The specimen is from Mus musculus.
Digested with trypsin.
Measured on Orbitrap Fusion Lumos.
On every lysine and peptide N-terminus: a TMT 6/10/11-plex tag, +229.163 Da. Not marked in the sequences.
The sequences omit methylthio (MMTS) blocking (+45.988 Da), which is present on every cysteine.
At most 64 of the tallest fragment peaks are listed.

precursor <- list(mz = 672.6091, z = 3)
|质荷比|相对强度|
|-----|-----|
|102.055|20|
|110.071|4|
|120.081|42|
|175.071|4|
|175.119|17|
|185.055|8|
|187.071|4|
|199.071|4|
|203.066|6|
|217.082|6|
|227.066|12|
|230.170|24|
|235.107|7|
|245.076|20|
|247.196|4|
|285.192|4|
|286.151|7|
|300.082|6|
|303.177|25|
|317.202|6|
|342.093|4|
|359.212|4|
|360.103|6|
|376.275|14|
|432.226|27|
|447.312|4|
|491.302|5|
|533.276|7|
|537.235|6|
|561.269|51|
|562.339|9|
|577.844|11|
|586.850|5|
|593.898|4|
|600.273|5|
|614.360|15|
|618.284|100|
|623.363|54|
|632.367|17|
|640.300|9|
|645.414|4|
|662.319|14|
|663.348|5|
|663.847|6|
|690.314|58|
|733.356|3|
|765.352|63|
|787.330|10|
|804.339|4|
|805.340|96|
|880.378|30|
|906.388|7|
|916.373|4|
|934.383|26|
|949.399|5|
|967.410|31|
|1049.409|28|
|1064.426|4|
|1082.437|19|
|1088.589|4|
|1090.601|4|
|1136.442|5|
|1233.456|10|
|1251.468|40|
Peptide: SDEEDEDSDFGEEQR
Probability correct: 99%
Calculated mass: 2014.8079 Da; Protein: Glycerol-3-phosphate acyltransferase 1, mitochondrial (Gpam, Q61586); Observed mass: 2014.805 Da; Order taken from the database: G11-E13
Annotated peaks: y1 +R at 175.12, y2 +Q at 303.18, y5 +GEE at 618.28, y6 +F at 765.35, y7 +D at 880.38, y8 +S at 967.41, y9 +D at 1082.44, b1 +S at 317.20, b2 +D at 432.23, b3 +E at 561.27, b4 +E at 690.31, b5 +D at 805.34, b6 +E at 934.38, b7 +D at 1049.41, b8 +S at 1136.44, b9 +D at 1251.47, y2-17 at 286.15, y5-18 at 600.27, y8-18 at 949.40, y9-18 at 1064.43, b5-18 at 787.33, b6-18 at 916.37, b9-18 at 1233.46, a3 at 533.28, a4 at 662.32, a6 at 906.39, DS-28 internal at 175.07, DS-18 internal at 185.06, GE internal at 187.07, DS internal at 203.07, DE-28 internal at 217.08, DE-18 internal at 227.07, DE internal at 245.08, DED-18 internal at 342.09, DED internal at 360.10, imm E at 102.06, imm F at 120.08, whole tag at 230.17